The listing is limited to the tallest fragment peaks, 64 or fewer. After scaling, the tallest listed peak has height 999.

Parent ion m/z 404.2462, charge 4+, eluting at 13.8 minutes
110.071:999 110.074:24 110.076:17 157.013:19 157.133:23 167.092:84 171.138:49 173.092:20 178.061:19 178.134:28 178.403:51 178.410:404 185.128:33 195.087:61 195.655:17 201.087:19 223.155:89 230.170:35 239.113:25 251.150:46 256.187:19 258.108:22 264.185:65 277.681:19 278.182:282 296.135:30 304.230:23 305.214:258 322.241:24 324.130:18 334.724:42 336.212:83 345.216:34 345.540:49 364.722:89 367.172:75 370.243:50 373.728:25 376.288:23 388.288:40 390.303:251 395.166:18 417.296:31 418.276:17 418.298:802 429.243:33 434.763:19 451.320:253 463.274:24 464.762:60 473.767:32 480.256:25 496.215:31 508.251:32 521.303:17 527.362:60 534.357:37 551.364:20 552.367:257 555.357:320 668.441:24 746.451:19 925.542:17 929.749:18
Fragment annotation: 451.320 y1 +K[+304.2071] | 552.367 y2 +T | 345.216 y3++ +H | 746.451 y4 +G | 373.728 y4++ | 473.767 y6++ +AE | 418.298 b1 +[+304.2071]-I | 555.357 b2 +H | 278.182 b2++ | 668.441 b3 +I | 334.724 b3++ | 370.243 b4++ +A | 434.763 b5++ +E | 925.542 b6 +G | 463.274 b6++ | 534.357 y2-H2O | 336.212 y3-H2O++ | 364.722 y4-H2O++ | 429.243 y5-H2O++ | 464.762 y6-H2O++ | 521.303 y7-H2O++ | 390.303 a1 | 527.362 a2 | 157.133 IA-CO internal | 167.092 GH-CO internal | 173.092 AE-CO internal | 185.128 IA internal | 195.087 GH internal | 201.087 AE internal | 223.155 HI-CO internal | 239.113 HT internal | 251.150 HI internal | 258.108 AEG internal | 296.135 GHT internal | 324.130 EGH internal | 395.166 AEGH internal | 110.071 imm. H | 305.214 intact tag
Assignment: [+304.2071]-IHIAEGHTK[+304.2071] 99%
Modified residues: a TMTpro tag on the N-terminus and a TMTpro tag on K9
Molecular formula: C60[13C]14H122N16[15N]4O19
Calculated mass: 1612.9546 Da
Intensity explained: 80%
Cleavages seen: 8 of 8
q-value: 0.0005
Organism: Homo sapiens
Neutral mass: 1612.956 Da
Order taken from the database: none

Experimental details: organism=Homo sapiens. Sample details: strain: HCT116; material: cell lysate; extract: soluble fraction after 48-58 °C heat gradient; multiplexed treatments: water control, O-acetyl-ADP-ribose, ADP-ribose, nicotinamide, NAD, AMP (1 mM each). Enzyme used for proteolysis: trypsin. Peptides were fragmented with HCD and the spectra were recorded on Orbitrap Fusion Lumos.